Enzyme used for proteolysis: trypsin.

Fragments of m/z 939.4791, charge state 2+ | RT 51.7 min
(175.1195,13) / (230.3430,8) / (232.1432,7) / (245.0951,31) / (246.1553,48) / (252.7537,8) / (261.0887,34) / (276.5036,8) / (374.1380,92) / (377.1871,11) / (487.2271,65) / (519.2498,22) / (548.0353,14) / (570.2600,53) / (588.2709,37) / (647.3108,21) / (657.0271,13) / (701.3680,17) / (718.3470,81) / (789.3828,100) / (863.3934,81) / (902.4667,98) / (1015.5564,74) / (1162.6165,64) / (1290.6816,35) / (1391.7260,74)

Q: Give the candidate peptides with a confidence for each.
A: [Acetyl]-AMEITQFLLAAQSADAR
Probability: 99%

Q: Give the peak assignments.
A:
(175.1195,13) [y1] / (230.3430,8) [unassigned] / (232.1432,7) [unassigned] / (245.0951,31) [b2] / (246.1553,48) [y2] / (252.7537,8) [unassigned] / (261.0887,34) [ME internal] / (276.5036,8) [unassigned] / (374.1380,92) [b3] / (377.1871,11) [unassigned] / (487.2271,65) [b4] / (519.2498,22) [y5] / (548.0353,14) [unassigned] / (570.2600,53) [b5-H2O] / (588.2709,37) [b5] / (647.3108,21) [y6] / (657.0271,13) [unassigned] / (701.3680,17) [unassigned] / (718.3470,81) [y7] / (789.3828,100) [y8] / (863.3934,81) [b7] / (902.4667,98) [y9] / (1015.5564,74) [y10] / (1162.6165,64) [y11] / (1290.6816,35) [y12] / (1391.7260,74) [y13]

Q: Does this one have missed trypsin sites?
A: Missed cleavages: none.

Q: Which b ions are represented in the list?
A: b2, b3, b4, b5 and b7.